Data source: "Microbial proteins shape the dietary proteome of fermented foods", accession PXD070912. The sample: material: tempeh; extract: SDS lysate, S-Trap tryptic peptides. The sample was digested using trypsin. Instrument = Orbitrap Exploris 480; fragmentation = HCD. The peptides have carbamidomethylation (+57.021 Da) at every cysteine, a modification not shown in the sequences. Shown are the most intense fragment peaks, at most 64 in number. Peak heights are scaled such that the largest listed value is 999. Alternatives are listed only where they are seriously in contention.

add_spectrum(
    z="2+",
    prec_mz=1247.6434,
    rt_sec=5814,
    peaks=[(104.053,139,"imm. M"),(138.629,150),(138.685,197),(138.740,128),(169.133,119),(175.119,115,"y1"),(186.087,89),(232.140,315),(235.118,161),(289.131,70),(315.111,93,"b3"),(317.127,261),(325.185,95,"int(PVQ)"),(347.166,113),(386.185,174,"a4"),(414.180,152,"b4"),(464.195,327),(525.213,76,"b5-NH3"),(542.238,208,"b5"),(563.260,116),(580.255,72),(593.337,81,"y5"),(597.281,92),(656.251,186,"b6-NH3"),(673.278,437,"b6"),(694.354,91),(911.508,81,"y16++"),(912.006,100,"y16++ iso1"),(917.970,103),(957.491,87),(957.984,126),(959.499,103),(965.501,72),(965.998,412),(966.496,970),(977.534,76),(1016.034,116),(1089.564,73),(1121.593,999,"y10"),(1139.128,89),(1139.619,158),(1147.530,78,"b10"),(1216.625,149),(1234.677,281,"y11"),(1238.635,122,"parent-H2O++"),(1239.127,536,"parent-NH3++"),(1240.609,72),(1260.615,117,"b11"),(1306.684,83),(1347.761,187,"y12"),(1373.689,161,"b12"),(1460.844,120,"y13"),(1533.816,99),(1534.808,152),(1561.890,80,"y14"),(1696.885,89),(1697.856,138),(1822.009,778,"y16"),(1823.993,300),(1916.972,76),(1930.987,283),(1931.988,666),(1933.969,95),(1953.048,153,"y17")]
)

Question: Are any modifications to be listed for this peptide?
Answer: No.

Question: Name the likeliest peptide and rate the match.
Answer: CGPVQMPYTLLLPSSKEGLTFR - 0.99

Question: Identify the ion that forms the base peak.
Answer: The signal at m/z 1121.593 is annotated y10: the last 10 residues (PSSKEGLTFR), charge 1+.

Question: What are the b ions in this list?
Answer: b3, b4, b5, b6, b10, b11 and b12.

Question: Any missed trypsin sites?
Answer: The enzyme failed to cut after K16, giving a count of 1.

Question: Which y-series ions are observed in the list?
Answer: y1, y5, y10, y11, y12, y13, y14, y16 and y17.